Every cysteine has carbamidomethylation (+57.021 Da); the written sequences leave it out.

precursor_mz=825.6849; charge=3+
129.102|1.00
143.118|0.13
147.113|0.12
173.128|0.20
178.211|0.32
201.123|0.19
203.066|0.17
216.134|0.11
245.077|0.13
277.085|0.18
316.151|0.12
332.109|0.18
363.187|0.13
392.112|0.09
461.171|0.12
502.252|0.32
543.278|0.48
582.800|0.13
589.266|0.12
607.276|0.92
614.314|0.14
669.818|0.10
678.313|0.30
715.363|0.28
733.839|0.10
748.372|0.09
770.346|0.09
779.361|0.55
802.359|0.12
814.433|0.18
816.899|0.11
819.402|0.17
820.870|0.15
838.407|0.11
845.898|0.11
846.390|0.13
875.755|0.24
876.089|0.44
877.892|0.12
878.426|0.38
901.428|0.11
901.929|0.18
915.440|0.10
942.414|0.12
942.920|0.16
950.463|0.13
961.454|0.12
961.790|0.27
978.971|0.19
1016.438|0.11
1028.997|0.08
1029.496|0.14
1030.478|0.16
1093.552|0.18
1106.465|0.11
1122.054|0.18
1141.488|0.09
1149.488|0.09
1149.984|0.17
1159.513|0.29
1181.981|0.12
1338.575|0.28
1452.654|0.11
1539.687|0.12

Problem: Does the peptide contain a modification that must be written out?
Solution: Yes, oxidation on M5 and oxidation on M19.

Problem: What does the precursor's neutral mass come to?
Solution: (m/z − 1.00728) × 3 = 2474.033 Da.

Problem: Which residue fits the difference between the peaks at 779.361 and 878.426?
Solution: Subtraction gives 99.065, which matches the residue mass of valine (V) (99.068).

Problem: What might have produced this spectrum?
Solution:
  ISDEM[Oxidation]ENTSDEDSKVTAPM[Oxidation]TDK, 0.99

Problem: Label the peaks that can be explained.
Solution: 129.102 y1-18; 607.276 y5; 779.361 y7; 543.278 y5-64; 878.426 y8; 678.313 y6; 715.363 y7-64; 173.128 a2; 201.123 b2; 814.433 y8-64; 332.109 int SDE; 1093.552 y10; 942.920 y17(2+)+i; 820.870 y15(2+); 614.314 y6-64; 846.390 y16-64(2+)+i; 363.187 y3; 461.171 int PM[Oxidation]TD; 942.414 y17(2+); 1539.687 y14; 877.892 y16(2+); 589.266 y5-18; 147.113 y1; 316.151 b3; 845.898 y16-64(2+); 1452.654 y13; 392.112 int DEM[Oxidation]; 770.346 y14(2+)

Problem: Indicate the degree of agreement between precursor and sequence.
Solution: The calculated m/z is 825.6844, so the error is +0.7 ppm.

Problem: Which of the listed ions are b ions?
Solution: b2 and b3.

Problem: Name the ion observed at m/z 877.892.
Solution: Ion: y16(2+). m/z: 877.892. Corresponds to the last 16 residues (NTSDEDSKVTAPMTDK), charge 2+.

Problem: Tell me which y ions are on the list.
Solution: y1, y3, y5, y6, y7, y8, y10, y13, y14, y15, y16 and y17.